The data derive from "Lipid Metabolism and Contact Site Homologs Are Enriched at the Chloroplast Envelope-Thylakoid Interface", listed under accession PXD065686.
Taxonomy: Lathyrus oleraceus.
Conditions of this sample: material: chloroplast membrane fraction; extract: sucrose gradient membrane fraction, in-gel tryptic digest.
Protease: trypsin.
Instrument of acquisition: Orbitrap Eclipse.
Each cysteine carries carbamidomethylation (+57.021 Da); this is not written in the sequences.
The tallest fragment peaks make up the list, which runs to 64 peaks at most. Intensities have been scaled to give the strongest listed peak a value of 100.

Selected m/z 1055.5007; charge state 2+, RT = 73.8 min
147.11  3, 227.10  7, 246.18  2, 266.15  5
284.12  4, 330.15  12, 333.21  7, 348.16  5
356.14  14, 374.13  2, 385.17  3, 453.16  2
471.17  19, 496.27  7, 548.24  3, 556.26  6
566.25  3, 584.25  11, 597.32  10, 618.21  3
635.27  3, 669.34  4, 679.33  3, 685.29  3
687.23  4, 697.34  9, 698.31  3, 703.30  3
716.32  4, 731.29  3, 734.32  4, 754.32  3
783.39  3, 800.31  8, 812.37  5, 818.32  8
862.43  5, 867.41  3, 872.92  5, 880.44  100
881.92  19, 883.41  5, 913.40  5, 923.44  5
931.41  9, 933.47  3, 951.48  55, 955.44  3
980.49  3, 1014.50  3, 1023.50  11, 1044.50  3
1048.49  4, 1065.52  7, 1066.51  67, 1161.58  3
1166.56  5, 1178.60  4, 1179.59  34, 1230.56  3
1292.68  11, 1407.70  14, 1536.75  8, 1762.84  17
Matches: {"ISM[Oxidation]PEEDLLN[Deamidated]APGETYSVK": "confident"}
Mods: oxidation on M3 and deamidation on N10 | Elemental formula: C91H144N20O35S | Bonds covered: 15 of 18
Peak labels:
880.44	y8
1066.51	y10
951.48	y9
1179.59	y11
881.92	y16²⁺
471.17	int. PEED
1762.84	y16
356.14	int. PEE
1407.70	y13
330.15	b3-H2O
584.25	int. PEEDL
1023.50	p-CH4SO²⁺
1292.68	y12
597.32	y5
931.41	b8
697.34	int. PEEDLL
818.32	b7
800.31	b7-H2O
1536.75	y14
227.10	int. PE
333.21	y3
496.27	y4
348.16	b3
862.43	y8-H2O
872.92	y16-H2O²⁺
913.40	b8-H2O
1166.56	b11-CH4SO
923.44	y17-CH4SO²⁺
1048.49	y10-H2O
284.12	int. N[Deamidated]AP
867.41	b8-CH4SO
703.30	b6
635.27	int. PGETYS
783.39	y7
1044.50	b9
955.44	y17²⁺
548.24	int. PGETY
147.11	y1
980.49	b9-CH4SO
933.47	y9-H2O
1161.58	y11-H2O
1230.56	b11
754.32	b7-CH4SO
385.17	int. PGET
685.29	b6-H2O
246.18	y2